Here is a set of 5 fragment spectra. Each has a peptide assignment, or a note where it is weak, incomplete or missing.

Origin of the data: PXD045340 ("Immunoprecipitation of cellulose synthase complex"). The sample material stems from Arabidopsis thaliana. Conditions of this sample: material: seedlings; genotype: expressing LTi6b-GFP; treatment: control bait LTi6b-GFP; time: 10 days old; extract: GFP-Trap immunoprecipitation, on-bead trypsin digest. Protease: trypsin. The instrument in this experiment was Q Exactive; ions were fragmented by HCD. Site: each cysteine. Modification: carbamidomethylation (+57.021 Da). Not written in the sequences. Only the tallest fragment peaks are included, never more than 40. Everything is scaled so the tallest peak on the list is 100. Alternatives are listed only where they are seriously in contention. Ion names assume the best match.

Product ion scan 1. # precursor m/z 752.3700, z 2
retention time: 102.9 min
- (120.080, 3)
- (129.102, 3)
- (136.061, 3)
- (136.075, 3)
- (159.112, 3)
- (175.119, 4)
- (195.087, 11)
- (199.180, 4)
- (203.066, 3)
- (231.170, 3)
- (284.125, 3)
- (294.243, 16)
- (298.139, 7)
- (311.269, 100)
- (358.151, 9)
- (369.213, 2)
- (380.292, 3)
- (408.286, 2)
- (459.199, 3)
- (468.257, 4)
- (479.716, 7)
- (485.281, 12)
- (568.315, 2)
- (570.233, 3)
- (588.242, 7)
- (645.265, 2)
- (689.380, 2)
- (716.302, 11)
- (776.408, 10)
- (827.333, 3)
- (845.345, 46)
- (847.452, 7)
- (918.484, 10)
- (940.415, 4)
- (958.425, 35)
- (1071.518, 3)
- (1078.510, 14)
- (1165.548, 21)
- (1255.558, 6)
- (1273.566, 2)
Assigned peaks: y2 +VL at 231.170; b2 +GH at 195.087; b3 +Y at 358.151; b4 +T at 459.199; b5 +E at 588.242; b6 +G at 645.265; b7 +A at 716.302; b8 +E at 845.345; b9 +L at 958.425; b9++ at 479.716; b10 +I at 1071.518; b12 +DS at 1273.566; b5-H2O at 570.233; b8-H2O at 827.333; b9-H2O at 940.415; b12-H2O at 1255.558; immonium Y at 136.075
Likeliest peptide: GHYTEGAELIDSVL
Posterior probability: 99%
Runners-up: n/a
Modified residues: none
Backbone bonds with an ion: 10 of 13
Termini: one end was not made by the enzyme

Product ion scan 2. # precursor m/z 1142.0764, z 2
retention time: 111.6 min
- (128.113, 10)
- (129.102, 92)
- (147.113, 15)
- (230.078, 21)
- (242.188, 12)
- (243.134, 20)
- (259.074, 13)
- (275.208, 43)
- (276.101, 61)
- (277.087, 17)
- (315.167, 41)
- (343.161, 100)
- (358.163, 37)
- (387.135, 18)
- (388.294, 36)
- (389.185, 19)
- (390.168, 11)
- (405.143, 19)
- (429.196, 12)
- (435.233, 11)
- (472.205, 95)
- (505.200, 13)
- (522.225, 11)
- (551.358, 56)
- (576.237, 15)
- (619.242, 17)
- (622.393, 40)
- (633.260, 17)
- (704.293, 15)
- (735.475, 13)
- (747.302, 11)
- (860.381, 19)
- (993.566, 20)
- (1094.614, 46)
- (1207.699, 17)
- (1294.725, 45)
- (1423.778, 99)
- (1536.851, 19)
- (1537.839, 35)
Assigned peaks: y1 +K at 147.113; y2 +K at 275.208; y3 +L at 388.294; y4 +Y at 551.358; y5 +A at 622.393; y6 +L at 735.475; y8 +EE at 993.566; y9 +T at 1094.614; y10 +L at 1207.699; y11 +S at 1294.725; y12 +E at 1423.778; y13 +I at 1536.851; b2 +[Carbamyl]-AD at 230.078; b3 +L at 343.161; b4 +E at 472.205; b5 +M[Oxidation] at 619.242; b6 +Q at 747.302; b7 +I at 860.381; y1-H2O at 129.102; a3 at 315.167; int. LK at 242.188; int. LE at 243.134; int. EM[Oxidation]-H2O at 259.074; int. M[Oxidation]Q at 276.101; int. EM[Oxidation] at 277.087; int. DLE at 358.163; int. EM[Oxidation]Q-H2O at 387.135; int. M[Oxidation]QI at 389.185; int. LEM[Oxidation] at 390.168; int. EM[Oxidation]Q at 405.143; int. DLEM[Oxidation] at 505.200
Likeliest peptide: [Carbamyl]-ADLEM[Oxidation]QIESLTEELAYLKK
Posterior probability: 90%
Runners-up: n/a
Modified residues: carbamylation on the N-terminus and oxidation on M5
Backbone bonds with an ion: 16 of 18
From protein: Keratin, type I cytoskeletal 10 (KRT10, P13645)
Organism: Homo sapiens

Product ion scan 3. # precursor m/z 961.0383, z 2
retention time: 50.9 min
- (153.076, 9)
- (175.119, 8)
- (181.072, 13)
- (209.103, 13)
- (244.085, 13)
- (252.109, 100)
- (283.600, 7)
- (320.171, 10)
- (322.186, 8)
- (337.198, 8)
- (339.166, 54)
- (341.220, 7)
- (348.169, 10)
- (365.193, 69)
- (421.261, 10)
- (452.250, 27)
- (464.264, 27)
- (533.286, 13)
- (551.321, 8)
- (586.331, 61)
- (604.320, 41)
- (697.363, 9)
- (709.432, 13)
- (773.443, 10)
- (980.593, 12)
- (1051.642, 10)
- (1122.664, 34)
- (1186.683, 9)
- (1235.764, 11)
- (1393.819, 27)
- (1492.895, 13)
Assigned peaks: y1 +R at 175.119; b1 +[Carbamyl]-H at 181.072; b2 +A at 252.109; b3 +I at 365.193; b4 +V at 464.264; y7-CH4SO at 709.432; y10-CH4SO at 980.593; y12-CH4SO at 1122.664; y15-CH4SO at 1393.819; b5-H2O at 533.286; b6-H2O at 604.320; a1 at 153.076; a3 at 337.198
Likeliest peptide: [Carbamyl]-HAIVSAIAATAVPALVM[Oxidation]AR
Posterior probability: 40%
Runners-up: n/a

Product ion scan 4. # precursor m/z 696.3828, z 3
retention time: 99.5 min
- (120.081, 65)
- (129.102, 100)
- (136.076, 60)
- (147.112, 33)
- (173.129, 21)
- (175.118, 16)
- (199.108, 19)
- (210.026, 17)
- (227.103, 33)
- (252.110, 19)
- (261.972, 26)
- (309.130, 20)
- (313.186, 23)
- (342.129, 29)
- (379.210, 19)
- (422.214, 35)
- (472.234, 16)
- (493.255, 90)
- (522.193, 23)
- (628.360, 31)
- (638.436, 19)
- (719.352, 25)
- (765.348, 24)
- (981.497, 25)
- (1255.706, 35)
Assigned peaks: y1 +K at 147.112; y5 at 638.436; y10 at 1255.706; y10++ at 628.360; b2 +[Carbamyl]-AH at 252.110; b3 +G at 309.130; b4 +L at 422.214; b5 +A at 493.255; b7 +PE at 719.352; y1-H2O at 129.102; int. PE-CO at 199.108; int. PE at 227.103; int. PED at 342.129; int. HGLA at 379.210; immonium Y at 136.076
Likeliest peptide: [Carbamyl]-AHGLAPEIPEDLYHLIKK
Posterior probability: 40%
Runners-up: n/a

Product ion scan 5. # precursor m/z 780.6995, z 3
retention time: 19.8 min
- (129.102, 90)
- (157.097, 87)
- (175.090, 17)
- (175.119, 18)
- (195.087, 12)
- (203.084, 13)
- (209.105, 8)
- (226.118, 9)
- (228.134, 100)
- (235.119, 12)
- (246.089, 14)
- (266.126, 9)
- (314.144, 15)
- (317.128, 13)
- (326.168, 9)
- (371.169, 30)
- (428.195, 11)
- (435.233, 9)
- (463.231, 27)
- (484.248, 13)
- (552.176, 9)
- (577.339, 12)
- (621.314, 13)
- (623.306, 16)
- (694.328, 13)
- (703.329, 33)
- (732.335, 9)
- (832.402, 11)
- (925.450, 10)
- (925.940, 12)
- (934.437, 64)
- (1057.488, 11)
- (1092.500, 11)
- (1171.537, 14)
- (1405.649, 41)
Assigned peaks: y3 +HAS at 314.144; y4 +G at 371.169; y5 +I at 484.248; y6 +H at 621.314; y10 at 1057.488; y12 +GG at 1171.537; y14 +PH at 1405.649; y14++ at 703.329; y18++ at 934.437; y21++ +AMN at 1092.500; b2 +GV at 157.097; b3 +A at 228.134; y7-NH3 at 732.335; y14-H2O++ at 694.328; a2 at 129.102; int. AM-CO at 175.090; int. HG at 195.087; int. AM at 203.084; int. HA at 209.105; int. HP at 235.119; int. MN at 246.089; int. HQ at 266.126; int. AMN at 317.128; int. PVE at 326.168; int. PVEH at 463.231
Likeliest peptide: GVAMNPVEHPHGGGNHQHIGHAS
Posterior probability: 90%
Runners-up: n/a
Modified residues: none
Backbone bonds with an ion: 10 of 22
Termini: one end was not made by the enzyme